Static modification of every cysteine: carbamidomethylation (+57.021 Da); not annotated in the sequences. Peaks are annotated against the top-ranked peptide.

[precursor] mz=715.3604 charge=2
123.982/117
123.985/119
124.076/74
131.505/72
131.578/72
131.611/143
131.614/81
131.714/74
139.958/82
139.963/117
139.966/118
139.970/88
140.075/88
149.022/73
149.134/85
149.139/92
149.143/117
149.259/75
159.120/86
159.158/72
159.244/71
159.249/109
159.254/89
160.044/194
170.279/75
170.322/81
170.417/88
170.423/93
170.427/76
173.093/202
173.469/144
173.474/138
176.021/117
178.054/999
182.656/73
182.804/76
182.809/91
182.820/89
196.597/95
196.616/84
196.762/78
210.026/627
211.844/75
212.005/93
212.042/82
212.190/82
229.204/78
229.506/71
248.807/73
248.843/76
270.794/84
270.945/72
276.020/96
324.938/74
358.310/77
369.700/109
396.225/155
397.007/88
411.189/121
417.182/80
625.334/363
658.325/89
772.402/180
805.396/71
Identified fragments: 625.334 y7+ | 173.093 y2+ | 772.402 y8+ | 411.189 b4-NH3+ | 658.325 b6+ | 805.396 b7+
Best candidate: QIDAMVFPGIQGGP
Confidence: toss-up
Next best: none
Observed mass: 1428.706 Da

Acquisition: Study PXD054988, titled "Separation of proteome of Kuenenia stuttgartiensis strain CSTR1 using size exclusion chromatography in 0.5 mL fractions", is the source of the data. Species: Candidatus Kuenenia stuttgartensis. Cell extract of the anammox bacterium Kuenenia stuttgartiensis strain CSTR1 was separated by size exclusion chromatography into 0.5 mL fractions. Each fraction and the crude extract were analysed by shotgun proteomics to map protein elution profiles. Recorded for this sample: run type: fraction series; strain: CSTR1; material: cell extract; extract: size exclusion fraction F18 (0.5 mL); fraction: F18. enzyme=trypsin. Acquired on Orbitrap Fusion with HCD.